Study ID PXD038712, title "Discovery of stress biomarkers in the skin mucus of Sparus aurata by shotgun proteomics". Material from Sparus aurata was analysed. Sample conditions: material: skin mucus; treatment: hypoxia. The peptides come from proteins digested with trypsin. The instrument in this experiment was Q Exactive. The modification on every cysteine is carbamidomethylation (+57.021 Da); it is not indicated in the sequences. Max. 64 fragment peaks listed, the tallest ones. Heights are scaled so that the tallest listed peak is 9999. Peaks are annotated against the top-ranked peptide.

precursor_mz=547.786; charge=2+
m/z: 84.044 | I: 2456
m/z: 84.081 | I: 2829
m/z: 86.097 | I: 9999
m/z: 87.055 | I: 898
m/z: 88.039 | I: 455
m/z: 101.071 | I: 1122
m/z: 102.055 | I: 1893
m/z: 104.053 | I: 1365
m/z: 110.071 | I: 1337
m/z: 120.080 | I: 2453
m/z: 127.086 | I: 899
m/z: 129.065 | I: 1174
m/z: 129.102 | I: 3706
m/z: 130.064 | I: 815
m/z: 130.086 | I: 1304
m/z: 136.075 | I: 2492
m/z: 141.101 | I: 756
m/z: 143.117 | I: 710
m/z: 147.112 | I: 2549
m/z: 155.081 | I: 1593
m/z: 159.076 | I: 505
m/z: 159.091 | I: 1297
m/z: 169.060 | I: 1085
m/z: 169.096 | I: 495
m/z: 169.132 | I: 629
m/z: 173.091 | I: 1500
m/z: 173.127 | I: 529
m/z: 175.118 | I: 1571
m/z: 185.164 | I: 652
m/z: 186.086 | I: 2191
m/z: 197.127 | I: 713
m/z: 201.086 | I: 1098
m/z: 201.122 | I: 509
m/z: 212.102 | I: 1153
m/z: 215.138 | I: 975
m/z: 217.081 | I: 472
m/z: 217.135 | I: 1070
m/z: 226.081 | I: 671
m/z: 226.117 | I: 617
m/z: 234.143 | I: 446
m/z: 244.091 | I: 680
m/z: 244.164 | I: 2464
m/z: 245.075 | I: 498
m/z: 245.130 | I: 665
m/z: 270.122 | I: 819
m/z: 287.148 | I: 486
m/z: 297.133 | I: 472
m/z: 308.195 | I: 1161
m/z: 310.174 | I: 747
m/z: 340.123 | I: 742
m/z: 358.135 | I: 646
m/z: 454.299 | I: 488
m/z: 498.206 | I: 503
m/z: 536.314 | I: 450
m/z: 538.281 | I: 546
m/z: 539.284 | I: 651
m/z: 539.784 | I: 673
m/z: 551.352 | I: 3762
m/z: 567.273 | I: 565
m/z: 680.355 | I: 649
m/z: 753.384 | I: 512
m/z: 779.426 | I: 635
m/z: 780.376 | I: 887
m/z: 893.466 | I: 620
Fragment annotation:
y1	147.11
y2	244.16
y4	454.30
y5	551.35
b2	244.09
b3	358.14
y1-H2O	129.10
y1-NH3	130.09
b2-H2O	226.08
b3-H2O	340.12
a1	102.06
PPL internal	308.20
imm E-H2O	84.04
imm K-NH3	84.08
imm L/I	86.10
imm N	87.06
imm W	159.09
Proposed sequence: ENNWPPLPK [99%]
Elemental formula: C51H75N13O14; Theoretical neutral mass: 1093.5556 Da; Explained intensity: 47%; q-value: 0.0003; Protein match: Secretory carrier-associated membrane protein (SCAMP2, A0A671UKU8); Protein positions: 120-128